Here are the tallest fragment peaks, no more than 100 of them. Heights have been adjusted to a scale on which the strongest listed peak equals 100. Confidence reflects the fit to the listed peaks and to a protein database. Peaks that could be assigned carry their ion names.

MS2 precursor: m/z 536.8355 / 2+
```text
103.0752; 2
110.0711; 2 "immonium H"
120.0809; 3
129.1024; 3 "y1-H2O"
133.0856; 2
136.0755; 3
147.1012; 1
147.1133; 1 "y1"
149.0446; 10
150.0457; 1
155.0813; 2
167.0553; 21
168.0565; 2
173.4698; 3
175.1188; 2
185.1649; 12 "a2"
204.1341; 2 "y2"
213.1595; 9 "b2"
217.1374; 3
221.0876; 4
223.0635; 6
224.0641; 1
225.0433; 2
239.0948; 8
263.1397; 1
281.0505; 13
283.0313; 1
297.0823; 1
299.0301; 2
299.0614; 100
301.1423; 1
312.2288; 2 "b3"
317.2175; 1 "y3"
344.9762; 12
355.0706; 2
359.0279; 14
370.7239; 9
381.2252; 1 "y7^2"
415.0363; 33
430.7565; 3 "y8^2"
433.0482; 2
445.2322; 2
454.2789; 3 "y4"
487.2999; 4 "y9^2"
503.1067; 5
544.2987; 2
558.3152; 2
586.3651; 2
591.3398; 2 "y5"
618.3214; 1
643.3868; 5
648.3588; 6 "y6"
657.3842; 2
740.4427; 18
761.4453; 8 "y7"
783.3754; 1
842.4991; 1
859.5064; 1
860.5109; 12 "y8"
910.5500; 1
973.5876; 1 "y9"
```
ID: VIVLGHHLGK
Match confidence: very high, 99%
Monoisotopic mass: 1071.6553 Da | Order not shown by the fragments: none

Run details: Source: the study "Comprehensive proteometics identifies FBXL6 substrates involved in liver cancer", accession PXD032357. organism=Mus musculus. Sample conditions: material: liver tissue; health: tumour-adjacent tissue. The proteins had been digested by trypsin. MS/MS on Orbitrap Fusion, fragmentation by HCD.